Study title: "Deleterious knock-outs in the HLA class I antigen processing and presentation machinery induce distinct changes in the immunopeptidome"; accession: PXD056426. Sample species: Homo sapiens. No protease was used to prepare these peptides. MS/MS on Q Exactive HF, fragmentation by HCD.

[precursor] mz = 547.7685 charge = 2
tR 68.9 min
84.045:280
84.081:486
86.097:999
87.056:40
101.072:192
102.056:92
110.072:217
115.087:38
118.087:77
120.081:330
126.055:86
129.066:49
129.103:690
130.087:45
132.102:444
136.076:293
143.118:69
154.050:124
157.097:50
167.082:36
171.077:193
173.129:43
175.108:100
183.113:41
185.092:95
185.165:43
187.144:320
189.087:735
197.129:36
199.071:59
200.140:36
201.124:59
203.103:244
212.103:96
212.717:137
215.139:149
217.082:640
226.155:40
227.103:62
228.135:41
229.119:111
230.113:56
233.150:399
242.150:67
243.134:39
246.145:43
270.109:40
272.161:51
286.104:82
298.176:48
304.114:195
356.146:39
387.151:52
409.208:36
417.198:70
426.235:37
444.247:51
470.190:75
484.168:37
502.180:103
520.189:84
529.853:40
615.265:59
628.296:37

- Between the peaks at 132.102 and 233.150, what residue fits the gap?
  The separation is 101.048, consistent with threonine (T) at residue mass 101.048.

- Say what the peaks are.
  84.045 E-H2O immonium, 86.097 L/I immonium, 101.072 Q immonium, 102.056 E immonium, 132.102 y1, 175.108 internal TT-CO, 185.092 internal TT-H2O, 189.087 a2, 199.071 b2-H2O, 201.124 internal DL-CO, 203.103 internal TT, 212.103 internal QT-H2O, 215.139 y2-H2O, 217.082 b2, 229.119 internal DL, 230.113 internal QT, 233.150 y2, 242.150 internal LQ, 286.104 b3-H2O, 304.114 b3, 387.151 b4-H2O, 417.198 internal STDL, 444.247 y4-H2O, 502.180 b5-H2O, 520.189 b5, 615.265 b6-H2O

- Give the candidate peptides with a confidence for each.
  1) SESTDLQTTL (high)

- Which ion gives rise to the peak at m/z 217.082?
  The peak at m/z 217.082 belongs to b2, i.e. the first 2 residues (SE), charge 1+.

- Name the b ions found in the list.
  b2, b3 and b5.